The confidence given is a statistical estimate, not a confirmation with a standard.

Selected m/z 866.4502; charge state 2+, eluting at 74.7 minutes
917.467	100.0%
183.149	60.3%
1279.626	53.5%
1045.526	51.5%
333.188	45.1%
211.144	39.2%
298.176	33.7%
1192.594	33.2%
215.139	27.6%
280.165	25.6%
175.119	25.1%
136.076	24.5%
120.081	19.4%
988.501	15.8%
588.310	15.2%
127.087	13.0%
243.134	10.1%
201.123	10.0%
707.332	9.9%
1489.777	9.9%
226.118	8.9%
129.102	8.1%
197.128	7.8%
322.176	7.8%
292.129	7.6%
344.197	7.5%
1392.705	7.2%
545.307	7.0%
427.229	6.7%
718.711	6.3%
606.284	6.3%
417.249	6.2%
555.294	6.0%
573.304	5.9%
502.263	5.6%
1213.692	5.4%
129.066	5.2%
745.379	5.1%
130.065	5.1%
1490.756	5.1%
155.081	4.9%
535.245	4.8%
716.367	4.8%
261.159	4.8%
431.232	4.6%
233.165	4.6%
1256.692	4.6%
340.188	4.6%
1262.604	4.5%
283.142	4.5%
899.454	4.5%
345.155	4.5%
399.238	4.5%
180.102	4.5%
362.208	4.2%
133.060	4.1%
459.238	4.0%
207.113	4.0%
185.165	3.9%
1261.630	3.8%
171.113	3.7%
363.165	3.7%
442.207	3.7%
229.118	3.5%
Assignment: EIPLSFGAPLTASDGTR
Confidence: 0.99
PTMs: none
Precursor error: +1.1 ppm
Bond coverage: 12 of 16
Residues whose order the peaks leave open: E1-I2, P9-L10, S13-D14, G15-T16
Interpreted peaks: 175.119 y(1) | 333.188 y(3) | 535.245 y(5) | 606.284 y(6) | 707.332 y(7) | 917.467 y(9) | 459.238 y(9) 2+ | 988.501 y(10) | 1045.526 y(11) | 1192.594 y(12) | 1279.626 y(13) | 1392.705 y(14) | 1489.777 y(15) | 745.379 y(15) 2+ | 243.134 b(2) | 340.188 b(3) | 899.454 y(9)-H2O | 1262.604 y(13)-NH3 | 322.176 b(3)-H2O | 215.139 a(2) | 129.066 internal GA | 183.149 internal IP-CO | 201.123 internal LS | 211.144 internal IP | 226.118 internal GAP | 280.165 internal PLS-H2O | 292.129 internal SFG | 298.176 internal PLS | 363.165 internal SFGA | 502.263 internal PLSFG | 573.304 internal PLSFGA | 120.081 immonium F

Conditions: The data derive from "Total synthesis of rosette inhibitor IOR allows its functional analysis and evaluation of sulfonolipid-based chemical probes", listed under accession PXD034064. Photoaffinity probe (7.5 µM) labelling with UV crosslinking, then click chemistry to biotin-TAMRA. Streptavidin enrichment with on-bead trypsin/Lys-C digestion, or in-gel digestion. Nano-LC on a 50 cm C18 column, DDA on Q Exactive Plus/HF. Digestion enzyme: trypsin.